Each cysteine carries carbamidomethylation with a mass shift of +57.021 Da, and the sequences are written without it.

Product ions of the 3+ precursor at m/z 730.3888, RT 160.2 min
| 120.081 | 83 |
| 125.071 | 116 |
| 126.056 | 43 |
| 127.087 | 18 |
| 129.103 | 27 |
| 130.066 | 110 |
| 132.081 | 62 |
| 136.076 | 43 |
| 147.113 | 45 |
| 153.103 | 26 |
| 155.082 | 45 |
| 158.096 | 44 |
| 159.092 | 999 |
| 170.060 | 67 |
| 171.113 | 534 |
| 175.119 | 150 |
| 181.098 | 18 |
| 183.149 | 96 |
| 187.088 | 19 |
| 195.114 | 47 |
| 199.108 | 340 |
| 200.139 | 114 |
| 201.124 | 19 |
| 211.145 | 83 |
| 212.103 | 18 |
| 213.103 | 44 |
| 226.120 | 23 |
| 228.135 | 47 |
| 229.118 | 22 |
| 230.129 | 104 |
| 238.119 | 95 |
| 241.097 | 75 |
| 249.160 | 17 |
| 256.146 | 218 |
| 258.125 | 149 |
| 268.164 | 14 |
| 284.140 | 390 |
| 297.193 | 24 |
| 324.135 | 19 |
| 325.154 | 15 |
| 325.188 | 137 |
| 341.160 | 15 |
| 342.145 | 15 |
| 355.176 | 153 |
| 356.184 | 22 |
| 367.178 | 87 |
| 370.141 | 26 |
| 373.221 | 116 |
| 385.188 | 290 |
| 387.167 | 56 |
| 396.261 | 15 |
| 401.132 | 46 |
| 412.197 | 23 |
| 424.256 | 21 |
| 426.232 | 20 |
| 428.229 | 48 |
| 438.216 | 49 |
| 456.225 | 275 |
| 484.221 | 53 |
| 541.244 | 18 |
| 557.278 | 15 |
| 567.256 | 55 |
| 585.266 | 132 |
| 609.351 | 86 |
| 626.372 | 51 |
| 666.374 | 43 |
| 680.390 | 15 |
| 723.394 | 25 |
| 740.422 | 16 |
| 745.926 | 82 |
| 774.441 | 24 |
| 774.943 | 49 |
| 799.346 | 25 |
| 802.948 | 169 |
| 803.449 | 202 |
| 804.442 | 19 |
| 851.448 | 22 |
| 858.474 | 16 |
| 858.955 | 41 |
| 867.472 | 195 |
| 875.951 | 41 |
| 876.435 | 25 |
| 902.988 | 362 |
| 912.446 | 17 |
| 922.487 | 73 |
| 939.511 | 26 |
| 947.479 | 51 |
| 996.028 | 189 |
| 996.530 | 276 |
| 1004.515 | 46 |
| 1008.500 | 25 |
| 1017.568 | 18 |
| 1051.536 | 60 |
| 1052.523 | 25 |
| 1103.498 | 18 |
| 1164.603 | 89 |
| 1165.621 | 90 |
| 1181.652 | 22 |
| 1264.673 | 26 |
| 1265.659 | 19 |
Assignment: TPWAEGGPLVLEAQNPRPTR
ID confidence: 0.99
Modifications: none | Error: +2.6 ppm | Organism: Homo sapiens | Precursor neutral mass: 2188.145 Da | Residues the ladder does not order: T1-P2, P8-V10, L11-E12, A13-Q14, P16-R17, P18-T19
Fragment matches:
- internal-GP-28, 127.087
- internal-GP, 155.082
- imm(W), 159.092
- a(2), 171.113
- y(1), 175.119
- b(2)-18, 181.098
- internal-PL-28, 183.149
- b(2), 199.108
- internal-PL, 211.145
- internal-NP, 212.103
- internal-WA-28, 230.129
- internal-PW-28, 256.146
- internal-WA, 258.125
- internal-GPL, 268.164
- internal-PW, 284.140
- internal-GGPL, 325.188
- internal-PWA, 355.176
- b(3)-18, 367.178
- y(3), 373.221
- b(3), 385.188
- internal-WAE, 387.167
- y(7)-17^2, 426.232
- a(4), 428.229
- b(4)-18, 438.216
- b(4), 456.225
- internal-PWAE, 484.221
- internal-PWAEG, 541.244
- b(5)-18, 567.256
- b(5), 585.266
- y(5)-17, 609.351
- y(5), 626.372
- y(6)-17, 723.394
- y(6), 740.422
- y(13)^2, 745.926
- y(14)^2, 774.441
- y(15)^2, 802.948
- y(15)^2+i, 803.449
- y(7)-17, 851.448
- y(16)-18^2, 858.474
- y(16)-17^2, 858.955
- y(16)^2, 867.472
- y(17)^2, 902.988
- y(8)-17, 922.487
- y(8), 939.511
- y(18)^2, 996.028
- y(18)^2+i, 996.530
- y(9)-17, 1051.536
- y(10)-17, 1164.603
- y(10), 1181.652

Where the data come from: The sample material stems from Homo sapiens. The sample: strain: HEK293T; material: cells; method: Q Exactive, data-dependent MS/MS. The proteins were cleaved with trypsin. The spectra were recorded with HCD fragmentation.